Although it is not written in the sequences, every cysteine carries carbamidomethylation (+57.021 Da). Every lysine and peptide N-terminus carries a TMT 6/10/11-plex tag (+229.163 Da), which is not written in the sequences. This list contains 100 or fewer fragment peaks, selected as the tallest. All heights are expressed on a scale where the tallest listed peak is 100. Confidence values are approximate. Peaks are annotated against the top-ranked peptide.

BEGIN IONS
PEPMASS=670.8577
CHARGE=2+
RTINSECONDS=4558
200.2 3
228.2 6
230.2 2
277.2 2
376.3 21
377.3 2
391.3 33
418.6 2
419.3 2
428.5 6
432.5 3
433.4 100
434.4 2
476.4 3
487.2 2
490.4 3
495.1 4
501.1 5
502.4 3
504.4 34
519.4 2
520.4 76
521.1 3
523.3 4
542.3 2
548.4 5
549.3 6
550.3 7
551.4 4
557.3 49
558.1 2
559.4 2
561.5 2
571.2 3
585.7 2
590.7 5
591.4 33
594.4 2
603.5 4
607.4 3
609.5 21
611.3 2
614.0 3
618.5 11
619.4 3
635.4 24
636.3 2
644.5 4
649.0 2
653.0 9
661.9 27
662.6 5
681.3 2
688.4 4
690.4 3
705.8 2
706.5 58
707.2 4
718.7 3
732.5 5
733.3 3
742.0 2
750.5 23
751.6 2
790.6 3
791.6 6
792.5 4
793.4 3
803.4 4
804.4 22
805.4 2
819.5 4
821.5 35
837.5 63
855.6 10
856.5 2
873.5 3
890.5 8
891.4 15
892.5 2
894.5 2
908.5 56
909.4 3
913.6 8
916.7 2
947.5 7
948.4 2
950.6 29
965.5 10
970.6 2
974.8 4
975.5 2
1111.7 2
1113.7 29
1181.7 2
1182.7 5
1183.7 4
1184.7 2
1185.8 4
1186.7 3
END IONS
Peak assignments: 376.3 = y1, 377.3 = y1 iso1, 433.4 = y2, 434.4 = y2 iso1, 502.4 = y3-H2O, 504.4 = b2-H2O, 520.4 = y3, 591.4 = a3, 618.5 = y4-NH3, 619.4 = b3, 635.4 = y4, 636.3 = y4 iso1, 661.9 = precursor-H2O^2, 688.4 = b4-H2O, 706.5 = b4, 803.4 = b5-H2O, 804.4 = b5-NH3, 805.4 = b5-NH3 iso1, 819.5 = y6, 821.5 = b5, 890.5 = b6-H2O, 891.4 = b6-NH3, 892.5 = b6-NH3 iso1, 908.5 = b6, 909.4 = b6 iso1, 947.5 = b7-H2O, 948.4 = b7-H2O iso1, 965.5 = b7
Peptide candidates:
  YEPSDSGK (99%)
Monoisotopic mass: 1339.7025 Da
Error: -1.3 ppm
Backbone bonds with an ion: 6 of 7
Source protein: 1-phosphatidylinositol 4,5-bisphosphate phosphodiesterase delta-4 (PLCD4, Q9BRC7)
Species: Homo sapiens
Order not shown by the fragments: Y1-E2

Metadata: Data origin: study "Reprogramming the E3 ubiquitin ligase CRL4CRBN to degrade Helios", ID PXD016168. The material is from Homo sapiens. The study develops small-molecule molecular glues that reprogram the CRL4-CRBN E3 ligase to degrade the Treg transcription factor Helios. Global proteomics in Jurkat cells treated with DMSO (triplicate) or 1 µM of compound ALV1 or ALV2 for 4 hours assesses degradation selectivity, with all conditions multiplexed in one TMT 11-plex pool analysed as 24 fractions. Digest: trypsin. Mass spectrometer Orbitrap Fusion Lumos, fragmentation CID. Fragment tolerance: 0.5 m/z.